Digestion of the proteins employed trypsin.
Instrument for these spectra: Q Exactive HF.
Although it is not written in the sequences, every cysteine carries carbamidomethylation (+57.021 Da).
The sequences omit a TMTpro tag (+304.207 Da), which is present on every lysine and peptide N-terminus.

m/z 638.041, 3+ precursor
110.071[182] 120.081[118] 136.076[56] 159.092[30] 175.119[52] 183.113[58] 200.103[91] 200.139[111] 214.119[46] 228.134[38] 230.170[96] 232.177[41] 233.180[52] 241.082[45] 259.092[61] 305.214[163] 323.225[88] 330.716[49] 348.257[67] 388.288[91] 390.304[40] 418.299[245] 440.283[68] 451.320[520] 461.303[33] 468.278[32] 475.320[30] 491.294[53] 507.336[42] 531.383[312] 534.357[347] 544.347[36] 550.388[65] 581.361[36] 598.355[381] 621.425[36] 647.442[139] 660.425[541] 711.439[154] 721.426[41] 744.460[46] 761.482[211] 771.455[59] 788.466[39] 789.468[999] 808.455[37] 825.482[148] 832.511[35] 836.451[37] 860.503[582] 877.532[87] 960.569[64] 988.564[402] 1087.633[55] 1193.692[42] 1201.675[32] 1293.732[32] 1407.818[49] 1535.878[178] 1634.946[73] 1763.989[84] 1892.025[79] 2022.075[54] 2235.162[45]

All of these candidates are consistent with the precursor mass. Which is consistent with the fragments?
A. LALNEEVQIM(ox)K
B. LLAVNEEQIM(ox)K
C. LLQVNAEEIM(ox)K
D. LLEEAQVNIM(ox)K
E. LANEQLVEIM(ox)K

LLEEAQVNIM(ox)K, listed as D.

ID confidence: high, 99%
Annotation: {"789.47": "b4", "860.50": "b5", "660.43": "b3", "451.32": "y1", "988.56": "b6", "598.36": "y2", "534.36": "y2-64", "531.38": "b2", "418.30": "b1", "761.48": "y4-64", "305.21": "cleaved tag", "711.44": "y3", "825.48": "y4", "647.44": "y3-64", "200.14": "int. QV-28", "200.10": "int. AQ", "960.57": "a6", "259.09": "int. EE", "771.46": "b4-18", "1087.63": "b7", "214.12": "int. VN", "241.08": "int. EE-18", "390.30": "a1", "228.13": "int. QV", "808.46": "y4-17", "832.51": "a5", "1201.68": "b8"}